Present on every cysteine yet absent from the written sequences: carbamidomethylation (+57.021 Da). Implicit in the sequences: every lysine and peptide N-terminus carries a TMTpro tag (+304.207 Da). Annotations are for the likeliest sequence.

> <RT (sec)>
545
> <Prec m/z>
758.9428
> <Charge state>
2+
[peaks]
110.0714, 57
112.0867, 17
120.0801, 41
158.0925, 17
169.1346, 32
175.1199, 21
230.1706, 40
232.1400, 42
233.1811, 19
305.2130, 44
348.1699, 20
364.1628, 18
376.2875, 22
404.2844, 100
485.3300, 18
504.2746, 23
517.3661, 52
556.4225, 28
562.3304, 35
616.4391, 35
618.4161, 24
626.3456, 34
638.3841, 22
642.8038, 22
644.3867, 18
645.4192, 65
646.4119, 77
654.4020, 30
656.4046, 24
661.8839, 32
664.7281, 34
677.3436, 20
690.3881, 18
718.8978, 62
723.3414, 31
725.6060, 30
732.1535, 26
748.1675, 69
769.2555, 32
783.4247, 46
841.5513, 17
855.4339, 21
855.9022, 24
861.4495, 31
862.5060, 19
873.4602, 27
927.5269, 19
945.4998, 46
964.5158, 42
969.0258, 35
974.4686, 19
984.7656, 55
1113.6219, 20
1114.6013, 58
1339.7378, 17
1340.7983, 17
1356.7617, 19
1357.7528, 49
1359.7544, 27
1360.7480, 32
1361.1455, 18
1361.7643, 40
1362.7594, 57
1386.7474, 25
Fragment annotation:
ion	m/z
y1+ +R	175.12
y2+ +G	232.14
y11+	1113.62
b1+ +V	404.28
b2+ +L	517.37
b4+ +GA	645.42
b6+ +PV	841.55
y1-NH3+	158.09
y8-NH3+	855.43
a1+	376.29
immonium R-NH3	112.09
immonium F	120.08
intact tag	305.21
Leading candidate: VLGAPVPAFEGR (0.99)
Modifications: only the fixed ones
Monoisotopic mass: 1515.8734 Da
Precursor error: -1.6 ppm
Matched intensity: 22%
Cleavages seen: 6 of 11
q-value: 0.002
Taxon: Homo sapiens
Residues the ladder does not order: G3-A4, P5-V6, P7-E10

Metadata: Sampled organism(s): Homo sapiens. Experimental condition: run type: fraction series; material: spinal cord tissue; extract: high-pH reversed-phase peptide fraction; fraction: 06. Digestion protease: trypsin. MS instrument: Orbitrap Astral | fragmentation: HCD.